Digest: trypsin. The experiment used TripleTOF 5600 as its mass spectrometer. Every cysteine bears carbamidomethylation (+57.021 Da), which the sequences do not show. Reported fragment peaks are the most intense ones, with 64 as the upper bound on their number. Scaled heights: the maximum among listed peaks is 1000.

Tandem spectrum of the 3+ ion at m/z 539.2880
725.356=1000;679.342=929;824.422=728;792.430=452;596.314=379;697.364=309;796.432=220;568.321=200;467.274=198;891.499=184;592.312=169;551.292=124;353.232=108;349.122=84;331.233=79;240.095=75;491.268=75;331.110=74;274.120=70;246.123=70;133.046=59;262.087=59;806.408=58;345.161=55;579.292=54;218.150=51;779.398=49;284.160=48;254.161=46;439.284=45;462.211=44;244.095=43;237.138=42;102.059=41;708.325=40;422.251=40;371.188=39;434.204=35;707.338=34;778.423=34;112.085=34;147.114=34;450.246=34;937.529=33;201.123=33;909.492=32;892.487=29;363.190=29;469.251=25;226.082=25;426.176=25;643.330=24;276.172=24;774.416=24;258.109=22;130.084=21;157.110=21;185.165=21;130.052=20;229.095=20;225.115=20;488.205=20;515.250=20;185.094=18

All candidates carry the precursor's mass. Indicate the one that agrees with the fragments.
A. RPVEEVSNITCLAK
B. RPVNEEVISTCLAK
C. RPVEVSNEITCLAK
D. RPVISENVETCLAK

B
Matched b and y ion counts: 7 for A, 15 for B, 7 for C and 8 for D.

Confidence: 99%
Labelled peaks: b6 725.356, y6 679.342, b7 824.422, y7 792.430, b5 596.314, a6 697.364, a7 796.432, a5 568.321, b4 467.274, y8 891.499, y5 592.312, b3 353.232, y3 331.233, y4 491.268, int. CL 274.120, int. TC 262.087, b7-H2O 806.408, int. CLA 345.161, b5-NH3 579.292, y2 218.150, b2 254.161, int. NE 244.095, b2-NH3 237.138, b6-NH3 708.325, b6-H2O 707.338, Imm-R-NH3 112.085, y1 147.114, b4-NH3 450.246, y2-NH3 201.123, b8++ 469.251, int. NE-H2O 226.082, y7-H2O 774.416, y1-NH3 130.084